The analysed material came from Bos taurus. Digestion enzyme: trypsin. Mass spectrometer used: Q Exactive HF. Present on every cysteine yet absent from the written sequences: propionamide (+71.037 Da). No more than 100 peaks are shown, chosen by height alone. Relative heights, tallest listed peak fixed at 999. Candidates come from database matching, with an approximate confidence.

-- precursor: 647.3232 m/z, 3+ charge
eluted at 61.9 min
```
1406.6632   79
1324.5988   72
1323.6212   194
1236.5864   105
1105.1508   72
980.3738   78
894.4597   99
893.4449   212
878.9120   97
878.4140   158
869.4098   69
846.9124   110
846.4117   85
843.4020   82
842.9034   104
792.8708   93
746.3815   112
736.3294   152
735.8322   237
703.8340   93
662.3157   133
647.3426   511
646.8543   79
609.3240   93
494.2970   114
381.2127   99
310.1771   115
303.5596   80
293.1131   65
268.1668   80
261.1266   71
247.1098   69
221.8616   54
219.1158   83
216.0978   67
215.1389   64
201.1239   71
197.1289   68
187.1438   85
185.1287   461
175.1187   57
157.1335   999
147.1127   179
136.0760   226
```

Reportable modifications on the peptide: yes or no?
Yes, specifically oxidation on M6.

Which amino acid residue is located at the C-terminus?
Lysine, i.e. K.

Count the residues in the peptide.
The peptide is 17 residues long.

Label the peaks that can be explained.
- 136.0760: imm Y
- 147.1127: y1
- 157.1335: a2
- 185.1287: b2
- 187.1438: int. TL-CO
- 197.1289: int. TL-H2O
- 215.1389: int. TL
- 261.1266: int. LM[+15.9949]
- 310.1771: y2
- 381.2127: y3
- 494.2970: y4
- 609.3240: y5
- 662.3157: y11++
- 703.8340: y12-CH4SO++
- 735.8322: y12++
- 736.3294: y12++ 13C
- 746.3815: y6
- 842.9034: y14++
- 843.4020: y14++ 13C
- 846.4117: y15-CH4SO++
- 846.9124: y15-CH4SO++ 13C
- 869.4098: y15-H2O++
- 878.4140: y15++
- 878.9120: y15++ 13C
- 893.4449: y7
- 1236.5864: y10
- 1323.6212: y11
- 1406.6632: y12-CH4SO

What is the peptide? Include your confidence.
AIATLM[+15.9949]SDEVFHDIAYK
P(correct): 99%

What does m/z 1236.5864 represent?
Assignment for m/z 1236.5864: y10, i.e. the last 10 residues (DEVFHDIAYK), charge 1+.

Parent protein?
Electrogenic sodium bicarbonate cotransporter 1 (SLC4A4, Q9GL77), residues 343 to 359.

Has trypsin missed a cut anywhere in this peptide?
Zero missed sites.